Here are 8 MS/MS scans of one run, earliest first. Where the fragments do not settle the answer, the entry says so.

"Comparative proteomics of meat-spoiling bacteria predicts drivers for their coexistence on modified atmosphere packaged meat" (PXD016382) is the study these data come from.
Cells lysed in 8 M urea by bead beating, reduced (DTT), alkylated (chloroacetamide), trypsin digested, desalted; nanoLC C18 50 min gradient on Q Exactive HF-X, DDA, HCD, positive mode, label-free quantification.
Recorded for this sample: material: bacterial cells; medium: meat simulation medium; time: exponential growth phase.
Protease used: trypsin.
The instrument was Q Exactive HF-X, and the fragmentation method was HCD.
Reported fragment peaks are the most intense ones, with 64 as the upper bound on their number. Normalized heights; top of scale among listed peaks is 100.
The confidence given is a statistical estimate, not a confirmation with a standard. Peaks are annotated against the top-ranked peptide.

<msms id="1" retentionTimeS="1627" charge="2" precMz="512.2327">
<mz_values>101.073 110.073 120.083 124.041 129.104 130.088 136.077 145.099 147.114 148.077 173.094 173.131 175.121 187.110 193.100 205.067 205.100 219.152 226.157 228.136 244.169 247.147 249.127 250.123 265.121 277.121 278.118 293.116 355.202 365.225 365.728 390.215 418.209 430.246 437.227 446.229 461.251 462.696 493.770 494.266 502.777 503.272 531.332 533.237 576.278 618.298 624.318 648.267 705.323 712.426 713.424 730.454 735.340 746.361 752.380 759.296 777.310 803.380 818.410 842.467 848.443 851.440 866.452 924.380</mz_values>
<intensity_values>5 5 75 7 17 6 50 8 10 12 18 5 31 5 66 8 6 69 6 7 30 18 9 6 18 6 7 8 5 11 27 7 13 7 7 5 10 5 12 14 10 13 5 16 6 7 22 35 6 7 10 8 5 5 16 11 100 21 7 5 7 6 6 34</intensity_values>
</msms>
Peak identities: 175.121 -> y(1); 418.209 -> y(3); 533.237 -> y(4); 648.267 -> y(5); 777.310 -> y(6); 924.380 -> y(7); 462.696 -> y(7)++; 247.147 -> b(2); 759.296 -> y(6)-H2O; 219.152 -> a(2); 249.127 -> internal-FE-CO; 277.121 -> internal-FE; 120.083 -> imm F
Hits:
1. VFEDDNER [highly likely, 90%]
PTMs: none
Chemical formula: C42H62N12O18
Neutral mass: 1022.451 Da
Residues the ladder does not order: N6-E7

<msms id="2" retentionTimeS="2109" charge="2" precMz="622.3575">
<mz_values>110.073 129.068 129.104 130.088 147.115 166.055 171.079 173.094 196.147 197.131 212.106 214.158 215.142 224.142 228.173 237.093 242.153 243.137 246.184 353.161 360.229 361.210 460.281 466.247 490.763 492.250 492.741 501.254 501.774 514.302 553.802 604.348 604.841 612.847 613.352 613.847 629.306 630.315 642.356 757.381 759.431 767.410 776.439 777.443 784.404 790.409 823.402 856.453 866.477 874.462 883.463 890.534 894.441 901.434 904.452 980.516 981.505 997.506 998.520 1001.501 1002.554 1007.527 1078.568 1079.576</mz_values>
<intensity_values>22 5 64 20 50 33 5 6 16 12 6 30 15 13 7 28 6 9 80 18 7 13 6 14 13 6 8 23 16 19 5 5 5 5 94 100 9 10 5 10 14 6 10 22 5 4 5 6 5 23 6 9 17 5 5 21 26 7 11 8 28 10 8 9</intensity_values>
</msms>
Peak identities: 147.115 -> y(1); 246.184 -> y(2); 361.210 -> y(3); 460.281 -> y(4); 759.431 -> y(7); 874.462 -> y(8); 1002.554 -> y(9); 501.774 -> y(9)++; 242.153 -> b(2); 998.520 -> b(9); 129.104 -> y(1)-H2O; 130.088 -> y(1)-NH3; 228.173 -> y(2)-H2O; 856.453 -> y(8)-H2O; 224.142 -> b(2)-H2O; 767.410 -> b(7)-NH3; 866.477 -> b(8)-NH3; 980.516 -> b(9)-H2O; 981.505 -> b(9)-NH3; 490.763 -> b(9)-H2O++; 1079.576 -> b(10)-H2O; 214.158 -> a(2); 613.352 -> p-H2O++; 613.847 -> p-NH3++; 215.142 -> internal-EI-CO; 243.137 -> internal-EI
Hits:
1. QIKDGEIVDVK [almost certain, 99%]
PTMs: none
Chemical formula: C54H94N14O19
Neutral mass: 1242.700 Da
Residues the ladder does not order: Q1-I2, G5-I7

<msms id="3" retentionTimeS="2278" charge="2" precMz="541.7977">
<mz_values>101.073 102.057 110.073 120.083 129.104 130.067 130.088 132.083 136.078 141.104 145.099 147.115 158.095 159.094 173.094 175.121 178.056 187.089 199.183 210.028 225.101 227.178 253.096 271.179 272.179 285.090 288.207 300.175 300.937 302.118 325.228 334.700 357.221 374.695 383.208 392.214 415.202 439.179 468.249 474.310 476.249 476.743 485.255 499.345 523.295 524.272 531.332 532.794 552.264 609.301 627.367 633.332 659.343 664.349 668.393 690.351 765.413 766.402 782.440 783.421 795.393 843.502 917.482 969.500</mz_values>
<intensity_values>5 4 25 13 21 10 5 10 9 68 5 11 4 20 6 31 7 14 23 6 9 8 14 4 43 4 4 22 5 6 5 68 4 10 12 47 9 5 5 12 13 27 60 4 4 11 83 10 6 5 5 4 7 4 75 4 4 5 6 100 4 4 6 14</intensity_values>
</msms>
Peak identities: 147.115 -> y(1); 476.249 -> y(5); 783.421 -> y(8); 392.214 -> y(8)++; 300.175 -> b(2); 765.413 -> b(7); 383.208 -> b(7)++; 129.104 -> y(1)-H2O; 130.088 -> y(1)-NH3; 272.179 -> a(2); 532.794 -> p-H2O++; 110.073 -> imm H; 159.094 -> imm W
Hits:
1. WIHVAGTNGK [highly likely, 90%]
PTMs: none
Chemical formula: C49H75N15O13
Neutral mass: 1081.581 Da
Residues the ladder does not order: W1-I2, H3-A5, G6-T7, N8-G9

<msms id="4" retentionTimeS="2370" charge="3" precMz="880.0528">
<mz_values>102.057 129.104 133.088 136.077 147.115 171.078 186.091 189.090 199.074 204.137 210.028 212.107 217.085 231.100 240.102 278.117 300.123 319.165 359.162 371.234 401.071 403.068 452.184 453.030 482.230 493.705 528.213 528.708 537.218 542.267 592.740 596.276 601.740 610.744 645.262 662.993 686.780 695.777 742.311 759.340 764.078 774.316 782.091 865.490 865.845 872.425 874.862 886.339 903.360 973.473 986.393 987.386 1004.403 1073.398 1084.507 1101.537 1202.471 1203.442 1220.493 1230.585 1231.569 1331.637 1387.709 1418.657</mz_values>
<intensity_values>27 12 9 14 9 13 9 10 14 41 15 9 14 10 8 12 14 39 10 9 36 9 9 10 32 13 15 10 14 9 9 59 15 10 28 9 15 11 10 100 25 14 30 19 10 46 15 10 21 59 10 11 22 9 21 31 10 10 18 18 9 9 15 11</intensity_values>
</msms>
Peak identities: 147.115 -> y(1); 204.137 -> y(2); 319.165 -> y(3); 482.230 -> y(4); 596.276 -> y(5); 759.340 -> y(6); 872.425 -> y(7); 973.473 -> y(8); 1101.537 -> y(9); 1230.585 -> y(10); 1331.637 -> y(11); 1418.657 -> y(12); 645.262 -> b(5); 774.316 -> b(6); 903.360 -> b(7); 452.184 -> b(7)++; 1004.403 -> b(8); 1220.493 -> b(10); 610.744 -> b(10)++; 129.104 -> y(1)-H2O; 742.311 -> y(6)-NH3; 1084.507 -> y(9)-NH3; 542.267 -> y(9)-H2O++; 199.074 -> b(2)-NH3; 886.339 -> b(7)-NH3; 986.393 -> b(8)-H2O; 987.386 -> b(8)-NH3; 493.705 -> b(8)-H2O++; 537.218 -> b(9)-H2O++; 1202.471 -> b(10)-H2O; 601.740 -> b(10)-H2O++; 695.777 -> b(12)-H2O++; 874.862 -> b(15)-H2O++; 171.078 -> internal-TS-H2O; 189.090 -> internal-TS; 217.085 -> internal-SE; 231.100 -> internal-ET; 278.117 -> internal-YN; 359.162 -> internal-TEQ; 102.057 -> imm E; 136.077 -> imm Y
Hits:
1. QSHEYEETSESTEQTLYNYDGK [almost certain, 99%]
PTMs: none
Chemical formula: C111H160N28O47
Neutral mass: 2637.137 Da
Residues the ladder does not order: Q1-Y5, S9-E10

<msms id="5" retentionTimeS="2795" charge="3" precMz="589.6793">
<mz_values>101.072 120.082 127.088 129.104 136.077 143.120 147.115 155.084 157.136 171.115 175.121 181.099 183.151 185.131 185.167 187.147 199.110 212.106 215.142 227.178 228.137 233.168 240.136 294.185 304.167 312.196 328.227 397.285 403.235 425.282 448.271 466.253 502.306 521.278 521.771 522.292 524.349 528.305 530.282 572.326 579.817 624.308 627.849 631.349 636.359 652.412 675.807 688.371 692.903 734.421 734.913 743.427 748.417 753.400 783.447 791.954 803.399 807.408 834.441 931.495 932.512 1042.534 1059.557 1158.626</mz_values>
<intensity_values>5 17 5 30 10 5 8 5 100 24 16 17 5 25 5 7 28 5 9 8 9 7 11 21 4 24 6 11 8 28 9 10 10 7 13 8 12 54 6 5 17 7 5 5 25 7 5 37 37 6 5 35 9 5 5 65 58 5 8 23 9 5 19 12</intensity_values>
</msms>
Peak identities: 175.121 -> y(1); 304.167 -> y(2); 403.235 -> y(3); 502.306 -> y(4); 631.349 -> y(5); 688.371 -> y(6); 803.399 -> y(7); 931.495 -> y(8); 466.253 -> y(8)++; 1059.557 -> y(9); 530.282 -> y(9)++; 1158.626 -> y(10); 579.817 -> y(10)++; 636.359 -> y(11)++; 692.903 -> y(12)++; 743.427 -> y(13)++; 791.954 -> y(14)++; 528.305 -> y(14)+++; 185.131 -> b(2); 1042.534 -> y(9)-NH3; 521.278 -> y(9)-H2O++; 521.771 -> y(9)-NH3++; 627.849 -> y(11)-NH3++; 734.421 -> y(13)-H2O++; 734.913 -> y(13)-NH3++; 783.447 -> y(14)-NH3++; 157.136 -> a(2); 171.115 -> internal-PT-CO; 181.099 -> internal-PT-H2O; 187.147 -> internal-TL-CO; 199.110 -> internal-PT; 215.142 -> internal-TL; 227.178 -> internal-LL; 228.137 -> internal-VQ; 294.185 -> internal-IPT-H2O; 312.196 -> internal-IPT; 328.227 -> internal-TLL; 425.282 -> internal-IPTL; 524.349 -> internal-PTLLV; 652.412 -> internal-PTLLVQ; 101.072 -> imm Q
Hits:
1. AIPTLLVQKDGEVVER [almost certain, 99%]
PTMs: none
Chemical formula: C78H135N21O25
Neutral mass: 1766.016 Da
Residues the ladder does not order: A1-I2

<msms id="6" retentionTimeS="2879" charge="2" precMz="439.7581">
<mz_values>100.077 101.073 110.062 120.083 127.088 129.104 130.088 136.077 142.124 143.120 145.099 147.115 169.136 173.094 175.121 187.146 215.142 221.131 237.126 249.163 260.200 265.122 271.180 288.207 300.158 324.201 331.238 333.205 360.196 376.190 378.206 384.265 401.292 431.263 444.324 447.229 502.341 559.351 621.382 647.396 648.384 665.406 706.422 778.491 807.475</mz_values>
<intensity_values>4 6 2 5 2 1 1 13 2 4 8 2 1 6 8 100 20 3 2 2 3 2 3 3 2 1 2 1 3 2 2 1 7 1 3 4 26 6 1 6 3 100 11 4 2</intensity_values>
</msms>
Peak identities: 147.115 -> y(1); 260.200 -> y(2); 331.238 -> y(3); 444.324 -> y(4); 559.351 -> y(5); 706.422 -> y(6); 807.475 -> y(7); 173.094 -> b(2); 129.104 -> y(1)-H2O; 130.088 -> y(1)-NH3; 145.099 -> a(2); 120.083 -> imm F
Hits:
1. ATFDLAIK [highly likely, 90%]
PTMs: none
Chemical formula: C41H67N9O12
Neutral mass: 877.502 Da
Residues the ladder does not order: none
Further peaks fit a co-eluting peptide: TLYTILR/2 at m/z 440.27, with 175.121 -> y(1); 215.142 -> b(2); 288.207 -> y(2); 378.206 -> b(3); 401.292 -> y(3); 502.341 -> y(4); 665.406 -> y(5); 778.491 -> y(6)

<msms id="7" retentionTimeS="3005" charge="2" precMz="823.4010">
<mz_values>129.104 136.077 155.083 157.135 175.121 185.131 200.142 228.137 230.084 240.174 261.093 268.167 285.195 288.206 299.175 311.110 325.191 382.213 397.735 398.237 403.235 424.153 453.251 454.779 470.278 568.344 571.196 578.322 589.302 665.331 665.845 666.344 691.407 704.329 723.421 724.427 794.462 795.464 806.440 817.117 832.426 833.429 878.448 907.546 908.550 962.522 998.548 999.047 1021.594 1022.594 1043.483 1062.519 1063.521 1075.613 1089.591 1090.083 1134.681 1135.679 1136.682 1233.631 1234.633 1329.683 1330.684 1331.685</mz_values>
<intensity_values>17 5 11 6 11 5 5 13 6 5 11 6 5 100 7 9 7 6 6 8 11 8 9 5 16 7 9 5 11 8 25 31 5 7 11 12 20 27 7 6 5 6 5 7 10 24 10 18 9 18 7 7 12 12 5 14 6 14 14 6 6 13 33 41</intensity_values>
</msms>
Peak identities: 578.322 -> y(6); 691.407 -> y(7); 806.440 -> y(8); 453.251 -> y(9)++; 962.522 -> y(10); 1075.613 -> y(11); 261.093 -> b(2); 571.196 -> b(4); 129.104 -> y(1)-H2O; 136.077 -> imm Y
Hits:
1. MEYM[+15.9949]IGVDLGTTATK [highly likely, 90%]
PTMs: oxidation on M4
Chemical formula: C70H116N16O25S2
Neutral mass: 1644.787 Da
Residues the ladder does not order: M1-E2, Y3-M4, G10-K15

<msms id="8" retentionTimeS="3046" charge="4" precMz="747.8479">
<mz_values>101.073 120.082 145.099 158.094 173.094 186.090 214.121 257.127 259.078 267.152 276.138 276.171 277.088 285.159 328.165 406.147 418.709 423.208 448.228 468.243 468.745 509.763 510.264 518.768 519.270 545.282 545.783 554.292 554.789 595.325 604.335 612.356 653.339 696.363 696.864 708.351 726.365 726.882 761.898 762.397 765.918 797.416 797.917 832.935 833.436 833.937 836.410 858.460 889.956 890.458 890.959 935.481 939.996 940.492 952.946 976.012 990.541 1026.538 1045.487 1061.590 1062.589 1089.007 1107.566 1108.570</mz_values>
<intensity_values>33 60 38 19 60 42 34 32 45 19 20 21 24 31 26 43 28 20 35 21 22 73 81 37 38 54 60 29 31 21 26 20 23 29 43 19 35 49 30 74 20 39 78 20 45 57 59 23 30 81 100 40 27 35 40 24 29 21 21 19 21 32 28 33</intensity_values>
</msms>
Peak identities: 276.171 -> y(2); 952.946 -> y(16)++; 1045.487 -> y(18)++; 1089.007 -> y(19)++; 277.088 -> b(2); 158.094 -> y(1)-NH3; 259.078 -> b(2)-H2O; 406.147 -> b(3)-H2O; 101.073 -> imm Q; 120.082 -> imm F
Hits:
1. EM[+15.9949]FFQISGQTEDDLHKQFEEGAETR [about even, 60%]
Neutral mass: 2987.362 Da